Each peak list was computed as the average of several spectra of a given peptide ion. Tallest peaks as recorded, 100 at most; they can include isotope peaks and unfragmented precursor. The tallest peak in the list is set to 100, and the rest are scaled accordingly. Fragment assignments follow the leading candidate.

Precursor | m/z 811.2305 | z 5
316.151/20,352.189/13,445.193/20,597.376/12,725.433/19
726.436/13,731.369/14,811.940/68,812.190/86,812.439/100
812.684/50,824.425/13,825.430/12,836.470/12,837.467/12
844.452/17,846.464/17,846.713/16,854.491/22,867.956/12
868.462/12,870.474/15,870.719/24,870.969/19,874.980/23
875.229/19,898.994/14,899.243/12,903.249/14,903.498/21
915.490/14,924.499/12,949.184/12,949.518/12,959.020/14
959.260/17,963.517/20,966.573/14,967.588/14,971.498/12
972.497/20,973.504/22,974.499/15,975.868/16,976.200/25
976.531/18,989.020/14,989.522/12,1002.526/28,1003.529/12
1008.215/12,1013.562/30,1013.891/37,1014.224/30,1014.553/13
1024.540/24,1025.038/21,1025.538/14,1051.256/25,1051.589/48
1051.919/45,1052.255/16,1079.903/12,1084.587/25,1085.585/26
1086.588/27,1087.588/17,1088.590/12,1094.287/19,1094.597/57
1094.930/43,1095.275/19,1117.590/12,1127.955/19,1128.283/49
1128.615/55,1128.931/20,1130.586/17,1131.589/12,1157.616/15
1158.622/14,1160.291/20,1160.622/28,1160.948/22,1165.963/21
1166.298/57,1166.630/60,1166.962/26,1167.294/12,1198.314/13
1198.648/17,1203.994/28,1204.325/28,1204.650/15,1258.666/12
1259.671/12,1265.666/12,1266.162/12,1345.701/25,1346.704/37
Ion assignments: b3 = 316.151; b4 = 445.193; y5 = 597.376; y6 = 725.433; y6 13C = 726.436; y7-NH3 = 836.470; y7-NH3 13C = 837.467; y8 = 966.573; y8 13C = 967.588; y19 2+ = 1085.585
Candidate peptides:
#1 SVEELNTELLN[Deamidated]LLREQFNLRMQAASGQLQQSHLLK - 0.45
#2 SVEELN[Deamidated]TELLNLLREQFNLRMQAASGQLQQSHLLK - 0.40
From protein: Large ribosomal subunit protein uL29 (rpmC, P0A7M6) | Location: 10-44 | Species: Escherichia coli

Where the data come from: Organism: Escherichia coli. Frag. method: HCD.